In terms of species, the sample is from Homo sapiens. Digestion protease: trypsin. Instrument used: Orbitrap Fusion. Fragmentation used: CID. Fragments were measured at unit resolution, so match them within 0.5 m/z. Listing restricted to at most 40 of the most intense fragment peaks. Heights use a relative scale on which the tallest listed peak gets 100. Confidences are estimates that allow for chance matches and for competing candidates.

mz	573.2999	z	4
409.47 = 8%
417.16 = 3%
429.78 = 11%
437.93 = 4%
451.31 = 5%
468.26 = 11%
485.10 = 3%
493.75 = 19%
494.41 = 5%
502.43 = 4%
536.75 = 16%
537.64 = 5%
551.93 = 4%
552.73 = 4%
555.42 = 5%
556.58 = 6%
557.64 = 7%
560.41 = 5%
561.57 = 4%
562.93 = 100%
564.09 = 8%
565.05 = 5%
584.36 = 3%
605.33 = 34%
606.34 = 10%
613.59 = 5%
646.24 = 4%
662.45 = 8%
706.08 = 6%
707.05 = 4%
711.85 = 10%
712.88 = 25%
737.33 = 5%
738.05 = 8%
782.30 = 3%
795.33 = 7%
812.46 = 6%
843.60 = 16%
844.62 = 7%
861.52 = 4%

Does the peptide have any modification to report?
Affirmative: a TMTpro tag on the N-terminus and a TMTpro tag on K5.

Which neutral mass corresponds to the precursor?
A neutral mass of 2289.170 Da follows from (m/z − 1.00728) × 4.

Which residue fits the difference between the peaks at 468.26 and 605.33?
A residue mass of 137.06, that of histidine (H), matches the observed gap of 137.07.

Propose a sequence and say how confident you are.
(tmtpro)-YHPDK(tmtpro)GGDEVMFMR
Posterior probability: 99%
Other candidates: none found

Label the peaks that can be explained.
* 468.26 = b1
* 493.75 = b8^3
* 536.75 = b9^3
* 562.93 = y12^3
* 584.36 = y4
* 605.33 = b2
* 606.34 = b2 M+1
* 662.45 = b12^3
* 737.33 = y10^2
* 812.46 = y6
* 843.60 = y12^2

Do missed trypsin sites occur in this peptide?
Missed cleavage count: 1; located after K5.

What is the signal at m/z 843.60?
The ion at m/z 843.60 is y12^2, corresponding to the last 12 residues (PDKGGDEVMFMR), charge 2+.

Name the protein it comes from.
Translocation protein SEC63 homolog (SEC63, Q9UGP8), residues 131 to 144.